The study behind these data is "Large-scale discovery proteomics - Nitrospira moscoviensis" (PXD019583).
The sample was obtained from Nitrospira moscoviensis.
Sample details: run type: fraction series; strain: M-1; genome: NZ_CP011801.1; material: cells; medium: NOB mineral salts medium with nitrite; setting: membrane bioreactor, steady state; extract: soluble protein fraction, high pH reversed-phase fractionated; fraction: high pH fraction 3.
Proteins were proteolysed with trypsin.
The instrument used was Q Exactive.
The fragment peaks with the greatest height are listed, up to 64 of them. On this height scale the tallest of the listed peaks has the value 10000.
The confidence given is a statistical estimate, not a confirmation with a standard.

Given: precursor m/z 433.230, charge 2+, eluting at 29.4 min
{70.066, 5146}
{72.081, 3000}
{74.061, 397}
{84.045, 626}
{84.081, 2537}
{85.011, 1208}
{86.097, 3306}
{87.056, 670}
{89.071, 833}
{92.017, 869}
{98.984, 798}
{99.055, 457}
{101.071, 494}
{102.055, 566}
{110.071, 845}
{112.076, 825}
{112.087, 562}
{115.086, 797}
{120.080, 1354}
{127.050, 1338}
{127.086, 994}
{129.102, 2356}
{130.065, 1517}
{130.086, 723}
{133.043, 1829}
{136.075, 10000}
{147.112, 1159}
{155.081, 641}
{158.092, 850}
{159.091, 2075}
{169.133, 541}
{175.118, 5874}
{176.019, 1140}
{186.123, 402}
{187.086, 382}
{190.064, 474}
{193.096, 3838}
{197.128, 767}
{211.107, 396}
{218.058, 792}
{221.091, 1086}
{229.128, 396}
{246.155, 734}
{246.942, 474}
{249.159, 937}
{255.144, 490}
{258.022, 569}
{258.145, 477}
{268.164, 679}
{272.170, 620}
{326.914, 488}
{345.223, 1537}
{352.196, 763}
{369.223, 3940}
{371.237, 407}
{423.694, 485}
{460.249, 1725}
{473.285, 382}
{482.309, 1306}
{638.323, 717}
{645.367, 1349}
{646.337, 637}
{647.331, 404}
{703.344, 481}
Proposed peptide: GYYIPPR
Match confidence: confident, 98%
Alternative assignments: none
Mods: none
Chemical formula: C42H60N10O10
Cleavages seen: 5 of 6
Observed mass: 864.445 Da
Termini: one end was not made by the enzyme
Residues whose order the peaks leave open: G1-Y2
Peak identities:
mz,ion
136.075,imm(Y)
175.118,y1
70.066,imm(P)
369.223,y3
193.096,a2
86.097,imm(L/I)
645.367,y5
482.309,y4
221.091,b2
158.092,y1-NH3
352.196,y3-NH3
272.170,y2
112.087,imm(R-NH3)
255.144,y2-NH3